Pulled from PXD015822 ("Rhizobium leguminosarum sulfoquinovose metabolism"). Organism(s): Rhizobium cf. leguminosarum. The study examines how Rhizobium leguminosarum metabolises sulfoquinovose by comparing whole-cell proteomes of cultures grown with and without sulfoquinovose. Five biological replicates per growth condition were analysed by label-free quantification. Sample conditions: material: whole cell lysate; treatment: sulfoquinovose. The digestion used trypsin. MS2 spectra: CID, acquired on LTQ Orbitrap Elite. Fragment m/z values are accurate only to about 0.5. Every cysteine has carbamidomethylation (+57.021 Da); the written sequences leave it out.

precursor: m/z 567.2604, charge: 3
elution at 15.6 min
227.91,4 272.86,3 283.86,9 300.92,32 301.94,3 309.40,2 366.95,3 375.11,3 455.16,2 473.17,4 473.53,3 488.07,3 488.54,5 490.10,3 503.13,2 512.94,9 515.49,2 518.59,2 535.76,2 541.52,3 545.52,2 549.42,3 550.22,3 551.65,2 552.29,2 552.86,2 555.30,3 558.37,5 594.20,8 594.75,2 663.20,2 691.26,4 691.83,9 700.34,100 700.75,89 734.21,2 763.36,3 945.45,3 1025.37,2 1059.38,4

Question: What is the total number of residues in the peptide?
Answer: Length: 14 residues.

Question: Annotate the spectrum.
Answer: y3 375.11 | y4 490.10 | y7+++ 283.86 | y8 945.45 | y9 1059.38 | y10++ 594.20 | y12++ 700.34 | b2 300.92 | b13++ 763.36 | b4 or y13+++ 512.94

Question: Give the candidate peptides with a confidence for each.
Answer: YHPDKNPDDKDAER
Confidence: almost certain, 99%

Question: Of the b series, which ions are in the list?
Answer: b2 and b13.

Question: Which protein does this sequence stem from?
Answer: Chaperone protein DnaJ (dnaJ, A0A1S9GWS6, Rhizobium laguerreae), residues 32 to 45 (other genes whose proteins hold it: 1).